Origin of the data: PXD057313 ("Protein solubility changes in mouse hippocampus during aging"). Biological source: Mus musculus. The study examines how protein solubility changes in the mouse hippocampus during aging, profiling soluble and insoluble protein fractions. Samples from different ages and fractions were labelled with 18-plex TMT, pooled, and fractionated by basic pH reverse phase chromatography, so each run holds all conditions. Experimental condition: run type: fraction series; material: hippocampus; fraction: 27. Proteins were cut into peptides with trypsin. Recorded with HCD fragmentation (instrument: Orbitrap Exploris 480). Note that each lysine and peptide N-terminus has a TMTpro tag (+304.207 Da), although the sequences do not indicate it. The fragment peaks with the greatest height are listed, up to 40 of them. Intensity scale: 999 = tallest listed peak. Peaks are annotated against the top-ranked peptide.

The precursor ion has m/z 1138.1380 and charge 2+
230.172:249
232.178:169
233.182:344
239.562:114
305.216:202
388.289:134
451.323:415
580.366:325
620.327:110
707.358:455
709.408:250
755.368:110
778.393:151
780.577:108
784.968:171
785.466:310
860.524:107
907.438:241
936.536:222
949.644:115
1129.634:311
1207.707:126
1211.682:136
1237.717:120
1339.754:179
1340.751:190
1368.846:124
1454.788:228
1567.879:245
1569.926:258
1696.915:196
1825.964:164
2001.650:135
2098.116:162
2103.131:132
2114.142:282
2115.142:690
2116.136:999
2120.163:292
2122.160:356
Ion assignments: 451.323 = y1+, 580.366 = y2+, 709.408 = y3+, 936.536 = y5+, 1368.846 = y6+, 784.968 = y8++, 707.358 = b4+, 778.393 = b5+, 907.438 = b6+, 1339.754 = b7+, 1129.634 = p-NH3++, 305.216 = intact tag, 785.466 = y8++ isotope, 1340.751 = b7+ isotope
ID: SEADAEKNLEEK [very high]
PTMs: only the fixed ones
Calculated monoisotopic mass: 2274.2525 Da
Error: +3.9 ppm
Explained intensity: 37%
Backbone bonds with an ion: 7 of 11
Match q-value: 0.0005
Source protein: Nucleolin (Ncl, P09405)
Protein positions: 440-451
Protein's organism: Mus musculus
Measured neutral mass: 2274.261 Da
Order taken from the database: S1-D4, N8-L9